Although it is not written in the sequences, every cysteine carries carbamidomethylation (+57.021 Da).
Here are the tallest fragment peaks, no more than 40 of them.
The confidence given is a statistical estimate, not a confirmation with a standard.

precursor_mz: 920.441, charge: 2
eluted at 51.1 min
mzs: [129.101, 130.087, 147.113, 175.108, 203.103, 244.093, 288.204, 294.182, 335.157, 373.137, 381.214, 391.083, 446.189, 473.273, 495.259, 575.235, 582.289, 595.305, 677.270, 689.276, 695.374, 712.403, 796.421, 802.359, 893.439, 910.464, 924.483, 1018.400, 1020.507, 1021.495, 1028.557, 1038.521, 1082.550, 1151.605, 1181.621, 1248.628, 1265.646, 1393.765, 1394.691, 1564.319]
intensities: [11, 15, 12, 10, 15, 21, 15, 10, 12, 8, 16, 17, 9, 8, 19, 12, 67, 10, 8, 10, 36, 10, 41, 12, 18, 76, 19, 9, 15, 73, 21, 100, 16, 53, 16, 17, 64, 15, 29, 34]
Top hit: TTDQENIQNTLSNSFK 99%
PTMs: none
Molecular formula: C76H122N22O31
Calculated mass: 1838.8646 Da
Explained intensity: 79%
Cleavages seen: 13 of 15
Stretches of unproven order: D3-Q4
Ion assignments: 147.11 y1+, 294.18 y2+, 381.21 y3+, 495.26 y4+, 582.29 y5+, 695.37 y6+, 796.42 y7+, 910.46 y8+, 1038.52 y9+, 1151.61 y10+, 1265.65 y11+, 1394.69 y12+, 203.10 b2+, 446.19 b4+, 575.24 b5+, 689.28 b6+, 802.36 b7+, 129.10 y1-H2O+, 130.09 y1-NH3+, 893.44 y8-NH3+, 1020.51 y9-H2O+, 1021.50 y9-NH3+, 1248.63 y11-NH3+, 175.11 a2+, 244.09 internal DQ, 373.14 internal DQE

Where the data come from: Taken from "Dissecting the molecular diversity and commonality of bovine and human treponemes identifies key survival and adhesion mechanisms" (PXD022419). Sample conditions: organism: Treponema phagedenis; material: cell pellet. The peptides result from digestion with trypsin. Data acquired on Q Exactive.